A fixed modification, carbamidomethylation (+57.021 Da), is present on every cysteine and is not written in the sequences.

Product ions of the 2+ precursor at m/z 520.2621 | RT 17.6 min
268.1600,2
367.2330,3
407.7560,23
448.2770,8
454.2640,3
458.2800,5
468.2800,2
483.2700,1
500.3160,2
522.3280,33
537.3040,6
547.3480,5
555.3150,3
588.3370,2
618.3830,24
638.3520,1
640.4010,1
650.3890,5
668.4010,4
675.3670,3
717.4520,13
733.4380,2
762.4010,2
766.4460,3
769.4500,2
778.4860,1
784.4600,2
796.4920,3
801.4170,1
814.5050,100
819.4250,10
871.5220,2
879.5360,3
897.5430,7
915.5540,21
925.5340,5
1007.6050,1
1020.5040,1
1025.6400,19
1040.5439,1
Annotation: y5+ at 588.3370 | y6+ at 675.3670 | y7+ at 762.4010 | y8-H2O+ at 801.4170 | y8+ at 819.4250
Best hit: GYGSSIDNVK (high, 90%)
PTMs: none
Elemental formula: C44H70N12O17
Theoretical neutral mass: 1038.4982 Da
Precursor error: +11.0 ppm
Bond coverage: 4 of 9
Observed mass: 1038.510 Da

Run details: The material is from Flavobacterium johnsoniae. Enzyme used for proteolysis: trypsin. Acquisition instrument: timsTOF Pro.